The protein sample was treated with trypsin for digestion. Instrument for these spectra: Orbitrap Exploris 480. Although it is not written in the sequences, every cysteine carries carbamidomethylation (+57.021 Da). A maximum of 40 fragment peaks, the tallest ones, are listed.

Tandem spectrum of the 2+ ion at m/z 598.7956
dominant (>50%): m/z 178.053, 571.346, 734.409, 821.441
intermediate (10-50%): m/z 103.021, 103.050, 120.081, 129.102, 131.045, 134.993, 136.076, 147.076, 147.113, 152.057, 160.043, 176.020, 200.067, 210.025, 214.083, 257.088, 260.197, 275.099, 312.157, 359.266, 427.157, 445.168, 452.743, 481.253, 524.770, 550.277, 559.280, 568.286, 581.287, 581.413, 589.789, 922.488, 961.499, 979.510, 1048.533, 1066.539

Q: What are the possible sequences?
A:
- [+43.0058]-SSGTSYPDVLK (0.85)

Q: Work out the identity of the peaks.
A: y1 147.113 | y2 260.197 | y3 359.266 | y5 571.346 | y6 734.409 | y7 821.441 | y8 922.488 | y9 979.510 | y10 1066.539 | b1 131.045 | b3 275.099 | y1-18 129.102 | y8-18^2+ 452.743 | y9-18 961.499 | y9-18^2+ 481.253 | y10-18 1048.533 | y10-18^2+ 524.770 | b2-18 200.067 | b3-18 257.088 | b5-18 445.168 | a1 103.050 | prec-18^2+ 589.789 | int(PDV) 312.157 | imm Y 136.076

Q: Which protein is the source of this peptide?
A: Serine protease 1 (PRSS1, P00760, Bos taurus), residues 149 to 159.

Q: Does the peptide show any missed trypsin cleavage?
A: None.

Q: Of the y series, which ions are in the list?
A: y1, y2, y3, y5, y6, y7, y8, y9 and y10.